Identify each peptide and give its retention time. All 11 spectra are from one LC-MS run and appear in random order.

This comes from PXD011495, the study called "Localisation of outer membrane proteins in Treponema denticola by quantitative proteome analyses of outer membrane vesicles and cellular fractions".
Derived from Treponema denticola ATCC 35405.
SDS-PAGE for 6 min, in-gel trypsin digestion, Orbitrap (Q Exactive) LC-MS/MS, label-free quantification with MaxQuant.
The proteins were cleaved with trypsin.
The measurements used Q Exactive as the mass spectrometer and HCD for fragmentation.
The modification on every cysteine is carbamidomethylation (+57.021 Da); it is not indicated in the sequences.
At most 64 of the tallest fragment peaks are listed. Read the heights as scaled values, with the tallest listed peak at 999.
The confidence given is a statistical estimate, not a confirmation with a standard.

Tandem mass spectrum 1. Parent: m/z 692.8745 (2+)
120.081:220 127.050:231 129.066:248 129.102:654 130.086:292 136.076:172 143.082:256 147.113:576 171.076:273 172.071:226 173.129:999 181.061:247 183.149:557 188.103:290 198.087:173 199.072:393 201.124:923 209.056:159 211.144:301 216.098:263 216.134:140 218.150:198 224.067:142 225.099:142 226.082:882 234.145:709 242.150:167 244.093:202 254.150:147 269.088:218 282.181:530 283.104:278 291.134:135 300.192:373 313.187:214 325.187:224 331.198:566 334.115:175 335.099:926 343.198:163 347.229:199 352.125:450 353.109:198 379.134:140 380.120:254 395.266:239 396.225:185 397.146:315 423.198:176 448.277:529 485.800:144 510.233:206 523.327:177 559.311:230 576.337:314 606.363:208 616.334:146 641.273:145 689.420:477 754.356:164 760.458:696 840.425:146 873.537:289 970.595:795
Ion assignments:
147.113	y1
234.145	y2
347.229	y3
448.277	y4
576.337	y5
689.420	y6
760.458	y7
873.537	y8
970.595	y9
485.800	y9^2+
244.093	b2
129.102	y1-18
130.086	y1-17
216.134	y2-18
559.311	y5-17
226.082	b2-18
283.104	b3-18
397.146	b4-18
216.098	a2
282.181	PLA internal
313.187	ALQ internal
325.187	NPL internal
343.198	LQT internal
395.266	PLAL internal
396.225	NPLA internal
523.327	PLALQ internal
Proposed peptide: ENGNPLALQTLSK, 99%
RT (min): 58.4

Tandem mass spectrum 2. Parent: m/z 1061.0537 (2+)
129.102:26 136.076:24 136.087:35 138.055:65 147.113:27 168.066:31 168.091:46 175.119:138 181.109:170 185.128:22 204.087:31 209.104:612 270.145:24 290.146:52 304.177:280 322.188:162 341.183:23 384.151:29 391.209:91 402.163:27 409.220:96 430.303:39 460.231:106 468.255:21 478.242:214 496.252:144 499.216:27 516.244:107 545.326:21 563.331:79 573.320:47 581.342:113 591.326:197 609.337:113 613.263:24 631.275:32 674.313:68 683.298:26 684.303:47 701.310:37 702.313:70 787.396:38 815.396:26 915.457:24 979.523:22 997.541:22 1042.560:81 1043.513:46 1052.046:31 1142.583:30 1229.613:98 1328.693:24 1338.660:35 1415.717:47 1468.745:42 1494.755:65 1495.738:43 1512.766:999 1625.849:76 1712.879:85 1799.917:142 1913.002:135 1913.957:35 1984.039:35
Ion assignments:
175.119	y1
290.146	y2
516.244	y4
674.313	y6
787.396	y7
915.457	y8
1043.513	y9
1142.583	y10
1229.613	y11
1328.693	y12
1415.717	y13
1512.766	y14
1625.849	y15
1712.879	y16
1799.917	y17
1913.002	y18
1984.039	y19
209.104	b2
322.188	b3
409.220	b4
496.252	b5
609.337	b6
979.523	b10
402.163	y3-17
499.216	y4-17
1494.755	y14-18
1495.738	y14-17
304.177	b3-18
391.209	b4-18
478.242	b5-18
591.326	b6-18
181.109	a2
468.255	a5
581.342	a6
1052.046	precursor-18^2+
185.128	AL internal
Proposed peptide: HALSSIPSVSVQQLGTPEDR, 99%
RT (min): 63.0

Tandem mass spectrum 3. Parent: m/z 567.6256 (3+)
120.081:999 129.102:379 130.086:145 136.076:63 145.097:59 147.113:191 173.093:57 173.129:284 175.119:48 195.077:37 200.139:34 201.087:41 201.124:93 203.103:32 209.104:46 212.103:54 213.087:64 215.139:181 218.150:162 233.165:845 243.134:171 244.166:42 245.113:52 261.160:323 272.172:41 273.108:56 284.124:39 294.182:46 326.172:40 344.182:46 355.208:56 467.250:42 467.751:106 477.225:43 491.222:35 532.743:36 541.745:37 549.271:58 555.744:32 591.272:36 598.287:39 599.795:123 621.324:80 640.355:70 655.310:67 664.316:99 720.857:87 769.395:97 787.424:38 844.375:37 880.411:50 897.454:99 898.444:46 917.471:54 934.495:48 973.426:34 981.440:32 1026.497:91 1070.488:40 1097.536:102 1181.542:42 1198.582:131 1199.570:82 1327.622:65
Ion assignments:
147.113	y1
218.150	y2
355.208	y3
640.355	y5
769.395	y6
897.454	y7
1026.497	y8
1097.536	y9
549.271	y9^2+
1198.582	y10
599.795	y10^2+
1327.622	y11
664.316	y11^2+
720.857	y12^2+
261.160	b2
129.102	y1-18
130.086	y1-17
200.139	y2-18
201.124	y2-17
655.310	y11-18^2+
233.165	a2
145.097	TA-28 internal
173.093	TA internal
201.087	AE internal
209.104	HA internal
215.139	IE-28 internal
243.134	IE internal
326.172	IET-18 internal
344.182	IET internal
120.081	immonium F
Proposed peptide: IFIETAEQEREHAK, 99%
RT (min): 37.8

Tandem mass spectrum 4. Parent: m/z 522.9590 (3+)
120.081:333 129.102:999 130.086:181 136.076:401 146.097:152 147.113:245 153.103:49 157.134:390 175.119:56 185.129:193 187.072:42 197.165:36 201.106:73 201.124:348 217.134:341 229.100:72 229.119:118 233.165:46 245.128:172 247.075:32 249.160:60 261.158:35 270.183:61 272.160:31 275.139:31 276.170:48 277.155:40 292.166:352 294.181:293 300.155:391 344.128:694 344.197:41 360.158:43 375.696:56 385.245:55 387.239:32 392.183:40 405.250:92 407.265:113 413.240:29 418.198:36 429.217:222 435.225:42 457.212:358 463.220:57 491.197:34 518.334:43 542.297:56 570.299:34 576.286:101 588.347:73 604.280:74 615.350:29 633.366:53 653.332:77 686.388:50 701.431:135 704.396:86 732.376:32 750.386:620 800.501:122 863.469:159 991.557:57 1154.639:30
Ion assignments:
147.113	y1
294.181	y2
407.265	y3
653.332	y5
750.386	y6
375.696	y6^2+
863.469	y7
991.557	y8
185.129	b2
300.155	b3
413.240	b4
704.396	b6
129.102	y1-18
130.086	y1-17
276.170	y2-18
277.155	y2-17
732.376	y6-18
686.388	b6-18
157.134	a2
272.160	a3
385.245	a4
187.072	AD internal
201.106	PM-28 internal
201.124	DI-28 internal
229.100	PM internal
229.119	DI internal
233.165	IF-28 internal
247.075	MD internal
261.158	IF internal
292.166	YK internal
344.128	PMD internal
360.158	MDI internal
392.183	DIY internal
405.250	IYK internal
457.212	IPMD internal
463.220	ADIY internal
518.334	IYKI internal
604.280	PMDIF internal
120.081	immonium F
136.076	immonium Y
Proposed peptide: IADIYKIPMDIFK, 99%
RT (min): 77.5

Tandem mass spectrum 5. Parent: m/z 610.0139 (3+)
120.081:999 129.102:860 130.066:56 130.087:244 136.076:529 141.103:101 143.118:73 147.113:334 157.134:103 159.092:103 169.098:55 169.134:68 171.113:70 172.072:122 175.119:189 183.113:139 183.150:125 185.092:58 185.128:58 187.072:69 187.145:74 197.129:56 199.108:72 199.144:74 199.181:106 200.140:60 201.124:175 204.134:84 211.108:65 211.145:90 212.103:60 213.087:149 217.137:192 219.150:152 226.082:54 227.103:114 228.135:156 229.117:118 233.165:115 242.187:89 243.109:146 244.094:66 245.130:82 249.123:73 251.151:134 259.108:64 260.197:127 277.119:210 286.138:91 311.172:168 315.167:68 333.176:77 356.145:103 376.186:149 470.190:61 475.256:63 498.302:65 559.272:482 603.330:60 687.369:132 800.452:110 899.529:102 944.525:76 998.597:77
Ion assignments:
147.113	y1
204.134	y2
333.176	y3
559.272	y5
687.369	y6
800.452	y7
899.529	y8
998.597	y9
228.135	b2
129.102	y1-18
130.087	y1-17
315.167	y3-18
211.108	b2-17
200.140	a2
243.109	NGA internal
356.145	PEE internal
376.186	VFE internal
475.256	VFEV internal
120.081	immonium F
Proposed peptide: INGAVFEVVVLKPEEGK, 99%
RT (min): 74.1

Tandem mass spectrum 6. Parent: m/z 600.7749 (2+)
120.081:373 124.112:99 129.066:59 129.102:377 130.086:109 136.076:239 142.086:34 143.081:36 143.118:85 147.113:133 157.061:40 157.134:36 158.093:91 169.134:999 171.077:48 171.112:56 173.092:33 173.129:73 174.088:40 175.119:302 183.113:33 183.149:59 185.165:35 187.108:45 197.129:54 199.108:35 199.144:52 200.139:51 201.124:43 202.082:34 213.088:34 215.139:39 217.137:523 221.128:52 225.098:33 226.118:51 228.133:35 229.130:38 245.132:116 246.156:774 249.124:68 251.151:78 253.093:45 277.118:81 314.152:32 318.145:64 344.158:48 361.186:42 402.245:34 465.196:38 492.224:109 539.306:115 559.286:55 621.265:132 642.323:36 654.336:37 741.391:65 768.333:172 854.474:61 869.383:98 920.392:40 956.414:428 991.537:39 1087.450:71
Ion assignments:
175.119	y1
246.156	y2
361.186	y3
492.224	y4
621.265	y5
768.333	y6
869.383	y7
956.414	y8
1087.450	y9
245.132	b2
158.093	y1-17
229.130	y2-17
344.158	y3-17
314.152	b3-18
217.137	a2
221.128	TF-28 internal
249.124	TF internal
277.118	FE internal
465.196	STFE internal
120.081	immonium F
Proposed peptide: LMSTFEMDAR, 99%
RT (min): 56.8

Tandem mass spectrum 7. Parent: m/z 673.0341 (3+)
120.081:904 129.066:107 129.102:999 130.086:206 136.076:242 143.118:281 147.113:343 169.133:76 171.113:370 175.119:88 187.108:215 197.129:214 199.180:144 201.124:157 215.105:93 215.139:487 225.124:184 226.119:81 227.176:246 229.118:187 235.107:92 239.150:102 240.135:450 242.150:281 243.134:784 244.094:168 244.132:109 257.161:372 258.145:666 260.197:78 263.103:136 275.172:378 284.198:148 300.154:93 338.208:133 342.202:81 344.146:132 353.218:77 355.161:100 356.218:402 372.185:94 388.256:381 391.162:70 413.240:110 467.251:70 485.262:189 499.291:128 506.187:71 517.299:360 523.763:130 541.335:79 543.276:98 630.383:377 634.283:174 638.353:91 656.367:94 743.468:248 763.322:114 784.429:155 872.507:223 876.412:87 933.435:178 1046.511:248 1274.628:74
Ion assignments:
147.113	y1
275.172	y2
388.256	y3
517.299	y4
630.383	y5
743.468	y6
872.507	y7
171.113	b2
284.198	b3
413.240	b4
541.335	b5
656.367	b6
784.429	b7
1046.511	b9
523.763	b9^2+
1274.628	b11
129.102	y1-18
130.086	y1-17
257.161	y2-18
258.145	y2-17
499.291	y4-18
638.353	b6-18
143.118	a2
187.108	DV-28 internal
199.180	IL-28 internal
201.124	VE-28 internal
215.105	DV internal
215.139	LE-28 internal
225.124	LE-18 internal
227.176	IL internal
229.118	VE internal
235.107	FD-28 internal
242.150	IQ internal
243.134	LE internal
244.094	DQ internal
263.103	FD internal
300.154	GLE internal
338.208	EIL-18 internal
342.202	VEI internal
344.146	DVE internal
356.218	EIL internal
391.162	DQF internal
485.262	EILE internal
506.187	DQFD internal
120.081	immonium F
Proposed peptide: LGLEKDQFDVEILEIQK, 99%
RT (min): 76.3

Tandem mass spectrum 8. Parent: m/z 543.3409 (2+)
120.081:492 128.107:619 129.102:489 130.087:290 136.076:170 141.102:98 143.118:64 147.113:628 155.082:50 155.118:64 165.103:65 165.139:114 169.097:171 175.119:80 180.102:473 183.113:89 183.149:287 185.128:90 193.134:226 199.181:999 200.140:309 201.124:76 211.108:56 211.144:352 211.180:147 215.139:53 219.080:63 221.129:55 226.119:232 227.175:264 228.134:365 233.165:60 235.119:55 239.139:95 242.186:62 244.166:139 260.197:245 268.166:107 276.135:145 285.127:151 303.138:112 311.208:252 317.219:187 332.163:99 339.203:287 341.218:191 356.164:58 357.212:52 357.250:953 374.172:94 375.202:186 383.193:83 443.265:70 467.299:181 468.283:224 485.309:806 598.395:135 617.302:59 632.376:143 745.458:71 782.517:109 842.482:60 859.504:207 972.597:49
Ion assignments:
147.113	y1
260.197	y2
357.250	y3
485.309	y4
632.376	y5
745.458	y6
859.504	y7
227.175	b2
341.218	b3
129.102	y1-18
130.087	y1-17
242.186	y2-18
467.299	y4-18
468.283	y4-17
842.482	y7-17
199.181	a2
183.149	PL-28 internal
200.140	LN-28 internal
211.144	PL internal
226.119	QP internal
228.134	LN internal
276.135	FQ internal
339.203	QPL internal
375.202	NLF internal
120.081	immonium F
Proposed peptide: LLNLFQPLK, 99%
RT (min): 77.5

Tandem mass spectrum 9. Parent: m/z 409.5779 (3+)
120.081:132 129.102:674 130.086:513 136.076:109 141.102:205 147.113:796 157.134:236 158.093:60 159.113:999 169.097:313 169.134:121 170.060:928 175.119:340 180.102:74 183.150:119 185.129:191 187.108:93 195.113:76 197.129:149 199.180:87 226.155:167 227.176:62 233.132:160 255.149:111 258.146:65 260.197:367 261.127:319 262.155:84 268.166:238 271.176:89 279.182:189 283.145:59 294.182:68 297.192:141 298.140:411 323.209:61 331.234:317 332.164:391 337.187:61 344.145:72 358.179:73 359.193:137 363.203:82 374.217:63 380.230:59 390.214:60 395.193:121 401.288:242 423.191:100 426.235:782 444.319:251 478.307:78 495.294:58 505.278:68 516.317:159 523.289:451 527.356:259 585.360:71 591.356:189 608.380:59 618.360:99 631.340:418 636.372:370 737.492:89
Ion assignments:
147.113	y1
260.197	y2
331.234	y3
444.319	y4
591.356	y5
226.155	b2
297.192	b3
426.235	b4
523.289	b5
636.372	b6
129.102	y1-18
130.086	y1-17
527.356	y5-64
737.492	y7-64
279.182	b3-18
505.278	b5-18
618.360	b6-18
495.294	a5
608.380	a6
298.140	PAE internal
332.164	M[Oxidation]IA internal
358.179	PLM[Oxidation] internal
395.193	PAEP internal
Proposed peptide: KPAEPLM[Oxidation]IAIK, 99%
RT (min): 49.0

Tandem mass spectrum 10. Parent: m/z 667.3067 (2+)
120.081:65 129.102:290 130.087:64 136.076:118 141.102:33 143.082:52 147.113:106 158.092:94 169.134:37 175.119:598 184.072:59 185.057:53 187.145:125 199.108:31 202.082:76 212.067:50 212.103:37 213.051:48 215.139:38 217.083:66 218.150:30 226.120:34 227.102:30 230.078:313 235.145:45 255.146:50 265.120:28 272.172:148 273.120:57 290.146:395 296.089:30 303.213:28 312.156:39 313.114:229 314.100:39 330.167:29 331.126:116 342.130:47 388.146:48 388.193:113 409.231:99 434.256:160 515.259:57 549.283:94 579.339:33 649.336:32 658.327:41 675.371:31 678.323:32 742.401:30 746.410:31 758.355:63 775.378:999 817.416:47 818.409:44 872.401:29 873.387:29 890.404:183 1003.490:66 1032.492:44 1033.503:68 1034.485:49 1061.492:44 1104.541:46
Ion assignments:
175.119	y1
303.213	y2
434.256	y3
549.283	y4
678.323	y5
775.378	y6
388.193	y6^2+
890.404	y7
1003.490	y8
1104.541	y9
230.078	b2
331.126	b3
158.092	y1-17
758.355	y6-17
872.401	y7-18
873.387	y7-17
212.067	b2-18
213.051	b2-17
313.114	b3-18
314.100	b3-17
202.082	a2
187.145	TI-28 internal
199.108	PE-28 internal
215.139	TI internal
217.083	DT internal
227.102	PE internal
312.156	DTI-18 internal
330.167	DTI internal
342.130	DPE internal
Proposed peptide: NDTIDPEDMKR, 99%
RT (min): 33.4

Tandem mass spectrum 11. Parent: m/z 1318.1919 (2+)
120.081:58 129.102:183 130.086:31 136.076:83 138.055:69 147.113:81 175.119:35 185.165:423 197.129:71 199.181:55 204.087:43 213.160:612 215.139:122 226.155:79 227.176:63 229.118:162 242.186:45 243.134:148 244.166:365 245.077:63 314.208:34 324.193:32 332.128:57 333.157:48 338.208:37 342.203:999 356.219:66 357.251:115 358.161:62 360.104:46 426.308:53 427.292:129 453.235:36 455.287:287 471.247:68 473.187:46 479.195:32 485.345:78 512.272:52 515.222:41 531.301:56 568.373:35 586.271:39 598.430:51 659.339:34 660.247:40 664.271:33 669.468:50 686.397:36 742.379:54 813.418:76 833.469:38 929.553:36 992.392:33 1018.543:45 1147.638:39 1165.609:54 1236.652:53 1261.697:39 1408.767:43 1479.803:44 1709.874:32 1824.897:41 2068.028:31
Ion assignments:
147.113	y1
244.166	y2
357.251	y3
485.345	y4
598.430	y5
669.468	y6
929.553	y8
1261.697	y11
1408.767	y12
1479.803	y13
213.160	b2
342.203	b3
455.287	b4
568.373	b5
129.102	y1-18
130.086	y1-17
226.155	y2-18
324.193	b3-18
185.165	a2
314.208	a3
427.292	a4
199.181	II-28 internal
215.139	EI-28 internal
227.176	II internal
229.118	VE internal
242.186	LK internal
243.134	EI internal
245.077	DE internal
332.128	MEA internal
333.157	AFN internal
338.208	EII-18 internal
356.219	EII internal
358.161	IDE internal
360.104	DED internal
426.308	ALKL internal
471.247	EIID internal
473.187	IDED internal
479.195	AFME internal
120.081	immonium F
Proposed peptide: LVEIIDEDTQAFNAFMEALKLPK, 99%
RT (min): 81.6